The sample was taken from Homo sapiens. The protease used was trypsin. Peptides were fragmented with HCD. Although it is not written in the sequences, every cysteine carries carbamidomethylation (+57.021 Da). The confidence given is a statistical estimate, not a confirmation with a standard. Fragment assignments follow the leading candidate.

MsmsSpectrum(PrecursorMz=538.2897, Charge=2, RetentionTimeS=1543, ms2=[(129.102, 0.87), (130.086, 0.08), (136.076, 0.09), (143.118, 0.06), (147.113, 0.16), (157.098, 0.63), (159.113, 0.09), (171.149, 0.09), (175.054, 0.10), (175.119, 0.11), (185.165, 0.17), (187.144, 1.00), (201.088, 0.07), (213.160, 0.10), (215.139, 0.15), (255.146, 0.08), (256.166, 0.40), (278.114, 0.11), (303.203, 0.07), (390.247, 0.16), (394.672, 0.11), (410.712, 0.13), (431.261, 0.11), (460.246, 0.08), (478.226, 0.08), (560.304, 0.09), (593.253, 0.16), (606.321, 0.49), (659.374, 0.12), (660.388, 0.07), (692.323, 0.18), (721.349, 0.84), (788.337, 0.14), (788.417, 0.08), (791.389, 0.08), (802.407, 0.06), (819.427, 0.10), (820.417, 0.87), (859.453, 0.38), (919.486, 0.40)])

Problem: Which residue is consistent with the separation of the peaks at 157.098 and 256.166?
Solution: Peak-to-peak difference 99.068; matches valine (V), residue mass 99.068.

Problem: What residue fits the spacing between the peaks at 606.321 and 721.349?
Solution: The spacing of 115.028 matches aspartate (D), whose residue mass is 115.027.

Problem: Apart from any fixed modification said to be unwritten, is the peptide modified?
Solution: Yes, namely carbamylation on the N-terminus.

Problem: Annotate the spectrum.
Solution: y1 = 147.113, y3 = 390.247, y5 = 606.321, y6 = 721.349, y7 = 820.417, y7^2 = 410.712, y8 = 919.486, y8^2 = 460.246, b1 = 157.098, b2 = 256.166, y1-NH3 = 130.086, y7-H2O = 802.407, a1 = 129.102

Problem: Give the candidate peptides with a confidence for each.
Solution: (carb)-IVVDSESRK [very strong]

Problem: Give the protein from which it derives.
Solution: RNA-binding protein 26 (RBM26, Q5T8P6), residues 483 to 491.

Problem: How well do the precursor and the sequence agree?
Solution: The m/z should be 538.2907 in theory, so the error is -1.9 ppm.